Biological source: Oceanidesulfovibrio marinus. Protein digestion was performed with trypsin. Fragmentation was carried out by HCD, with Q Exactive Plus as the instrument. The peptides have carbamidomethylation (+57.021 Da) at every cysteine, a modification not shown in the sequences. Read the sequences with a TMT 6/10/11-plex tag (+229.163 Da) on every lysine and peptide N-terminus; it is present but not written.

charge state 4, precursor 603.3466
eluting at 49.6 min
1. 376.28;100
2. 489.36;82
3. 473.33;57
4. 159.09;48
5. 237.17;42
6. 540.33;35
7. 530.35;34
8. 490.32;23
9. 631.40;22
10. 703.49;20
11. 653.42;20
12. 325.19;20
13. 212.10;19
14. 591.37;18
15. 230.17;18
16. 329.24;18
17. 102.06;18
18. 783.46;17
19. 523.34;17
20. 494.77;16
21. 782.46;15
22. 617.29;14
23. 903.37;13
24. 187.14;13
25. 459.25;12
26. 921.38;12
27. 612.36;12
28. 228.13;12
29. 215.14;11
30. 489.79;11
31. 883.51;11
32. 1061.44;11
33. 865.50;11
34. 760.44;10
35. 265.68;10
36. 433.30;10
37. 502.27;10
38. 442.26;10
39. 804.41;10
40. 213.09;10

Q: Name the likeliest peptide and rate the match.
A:
* VPNIETLNLEAAGVETGPK (confidence 0.99)

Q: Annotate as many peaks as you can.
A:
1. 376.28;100 y1
2. 489.36;82 unknown
3. 473.33;57 y2
4. 159.09;48 unknown
5. 237.17;42 y2²⁺
6. 540.33;35 b3
7. 530.35;34 y3
8. 490.32;23 unknown
9. 631.40;22 y4
10. 703.49;20 unknown
11. 653.42;20 b4
12. 325.19;20 int(PNI)
13. 212.10;19 int(PN)
14. 591.37;18 unknown
15. 230.17;18 cleaved tag
16. 329.24;18 b1
17. 102.06;18 immonium E
18. 783.46;17 unknown
19. 523.34;17 unknown
20. 494.77;16 unknown
21. 782.46;15 b5
22. 617.29;14 unknown
23. 903.37;13 unknown
24. 187.14;13 int(TL-CO)
25. 459.25;12 unknown
26. 921.38;12 unknown
27. 612.36;12 unknown
28. 228.13;12 int(NI)
29. 215.14;11 int(TL)
30. 489.79;11 unknown
31. 883.51;11 b6
32. 1061.44;11 unknown
33. 865.50;11 b6-H2O
34. 760.44;10 y5
35. 265.68;10 y3²⁺
36. 433.30;10 unknown
37. 502.27;10 unknown
38. 442.26;10 unknown
39. 804.41;10 unknown
40. 213.09;10 unknown

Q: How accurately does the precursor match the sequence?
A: We calculate m/z 603.3453, so the error is +2.2 ppm.

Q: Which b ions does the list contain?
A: b1, b3, b4, b5 and b6.

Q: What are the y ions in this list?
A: y1, y2, y3, y4 and y5.

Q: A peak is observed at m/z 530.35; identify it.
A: For m/z 530.35, the assignment is y3: the last 3 residues (GPK), charge 1+.